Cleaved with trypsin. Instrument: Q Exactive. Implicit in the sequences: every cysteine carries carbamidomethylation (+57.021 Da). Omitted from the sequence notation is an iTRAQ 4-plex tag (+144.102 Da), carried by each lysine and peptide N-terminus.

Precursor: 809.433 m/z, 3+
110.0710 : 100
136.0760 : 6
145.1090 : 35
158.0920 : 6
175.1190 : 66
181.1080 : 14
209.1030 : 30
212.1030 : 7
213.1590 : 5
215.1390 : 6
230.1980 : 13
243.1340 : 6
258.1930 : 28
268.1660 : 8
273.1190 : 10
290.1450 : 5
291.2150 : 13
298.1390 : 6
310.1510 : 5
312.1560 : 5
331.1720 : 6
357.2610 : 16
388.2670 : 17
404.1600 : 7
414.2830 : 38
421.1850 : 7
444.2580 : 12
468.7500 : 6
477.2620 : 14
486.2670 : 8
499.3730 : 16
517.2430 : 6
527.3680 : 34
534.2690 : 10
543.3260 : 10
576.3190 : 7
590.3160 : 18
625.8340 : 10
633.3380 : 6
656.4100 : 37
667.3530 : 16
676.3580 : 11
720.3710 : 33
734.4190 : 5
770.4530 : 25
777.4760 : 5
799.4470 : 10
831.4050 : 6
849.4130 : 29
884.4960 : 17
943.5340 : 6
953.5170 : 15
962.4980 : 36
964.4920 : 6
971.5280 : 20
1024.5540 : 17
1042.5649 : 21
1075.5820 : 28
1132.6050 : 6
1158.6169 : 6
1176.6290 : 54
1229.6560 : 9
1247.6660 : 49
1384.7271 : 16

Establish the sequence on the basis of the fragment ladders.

Given a precursor m/z of 809.433 and a charge of 3+, the neutral mass equals 2425.277 Da.

y ladder, starting at 19.018 for water plus a proton, read from the C-terminus:
y1 175.1190: +156.1012 = R
y2 290.1450: +115.0260 = D
y3 421.1850: +131.0400 = M
y4 534.2690: +113.0840 = L/I
y5 633.3380: +99.0690 = V
y6 720.3710: +87.0330 = S
y7 849.4130: +129.0420 = E
y8 962.4980: +113.0850 = L/I
y9 1075.5820: +113.0840 = L/I
y10 1176.6290: +101.0470 = T
y11 1247.6660: +71.0370 = A
y12 1384.7271: +137.0611 = H
Whole peptide (MH+) minus the last y ion: 1041.56 = residues not identified by this step

b series, read from the N-terminus, beginning at a proton (1.007):
b1 258.1930: +257.1857 = L/I with the terminal +144.10
b2 357.2610: +99.0680 = V
b3 414.2830: +57.0220 = G
b4 527.3680: +113.0850 = L/I
b5 656.4100: +129.0420 = E
b6 770.4530: +114.0430 = N
b7 884.4960: +114.0430 = N
b8 971.5280: +87.0320 = S
b9 1042.5649: +71.0369 = A

The match is the peptide LVGLENNSAHATLIESVLMDR. Its calculated mass is 2425.276 Da. Caveat: nothing in these steps tells L from I.

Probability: 99%
Ion assignments:
110.0710 → imm(H)
175.1190 → y(1)+
1176.6290 → y(10)+
1247.6660 → y(11)+
414.2830 → b(3)+
656.4100 → b(5)+
962.4980 → y(8)+
145.1090 → whole tag
527.3680 → b(4)+
720.3710 → y(6)+
209.1030 → internal AH
849.4130 → y(7)+
258.1930 → b(1)+
1075.5820 → y(9)+
770.4530 → b(6)+
1042.5649 → b(9)+
971.5280 → b(8)+
590.3160 → b(10)++
884.4960 → b(7)+
1024.5540 → b(9)-H2O+
357.2610 → b(2)+
499.3730 → a(4)+
1384.7271 → y(12)+
667.3530 → b(12)-H2O++
953.5170 → b(8)-H2O+
181.1080 → internal AH-CO
230.1980 → a(1)+
676.3580 → b(12)++
273.1190 → y(2)-NH3+
625.8340 → b(11)++
534.2690 → y(4)+
1229.6560 → y(11)-H2O+
404.1600 → y(3)-NH3+
421.1850 → y(3)+
943.5340 → a(8)+
158.0920 → y(1)-NH3+
517.2430 → y(4)-NH3+
1158.6169 → y(10)-H2O+
633.3380 → y(5)+
243.1340 → internal LE
215.1390 → internal TL
831.4050 → y(7)-H2O+
290.1450 → y(2)+
213.1590 → internal VL
310.1510 → internal HAT